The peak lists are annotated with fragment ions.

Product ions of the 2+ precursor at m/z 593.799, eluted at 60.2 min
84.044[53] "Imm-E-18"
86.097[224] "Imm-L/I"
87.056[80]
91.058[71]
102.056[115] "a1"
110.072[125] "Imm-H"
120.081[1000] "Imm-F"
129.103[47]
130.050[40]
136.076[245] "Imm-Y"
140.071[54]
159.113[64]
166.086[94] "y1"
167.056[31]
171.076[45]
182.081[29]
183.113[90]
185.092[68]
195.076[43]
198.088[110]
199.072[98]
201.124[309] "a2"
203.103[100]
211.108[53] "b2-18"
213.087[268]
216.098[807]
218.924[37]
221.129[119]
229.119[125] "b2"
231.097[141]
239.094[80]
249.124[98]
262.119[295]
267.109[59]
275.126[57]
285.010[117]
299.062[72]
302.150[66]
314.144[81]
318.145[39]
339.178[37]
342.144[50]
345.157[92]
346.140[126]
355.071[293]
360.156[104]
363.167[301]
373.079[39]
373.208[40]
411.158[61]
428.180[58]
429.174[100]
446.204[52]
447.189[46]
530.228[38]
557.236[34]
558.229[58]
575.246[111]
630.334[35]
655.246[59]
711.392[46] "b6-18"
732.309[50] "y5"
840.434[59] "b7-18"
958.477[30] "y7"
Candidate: EVILHHEYF (probable)
Modifications: none | Formula: C57H79N13O15 | Monoisotopic mass: 1185.5819 Da | Bonds covered: 3 of 8 | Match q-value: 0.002 | From protein: U5 small nuclear ribonucleoprotein 200 kDa helicase (SNRNP200, O75643) | Position in protein: 1231-1239 | Taxon: Homo sapiens

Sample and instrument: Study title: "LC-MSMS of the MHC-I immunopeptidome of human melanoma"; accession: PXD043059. Sample: Homo sapiens. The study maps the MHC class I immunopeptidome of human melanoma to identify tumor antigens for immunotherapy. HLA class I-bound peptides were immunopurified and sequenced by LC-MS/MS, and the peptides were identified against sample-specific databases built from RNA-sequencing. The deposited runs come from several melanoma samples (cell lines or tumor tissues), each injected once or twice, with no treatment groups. Sample conditions: extract: MHC class I immunoprecipitated peptides. No protease digestion was performed before the peptides were measured. Tandem mass spectra were obtained on orbitrap.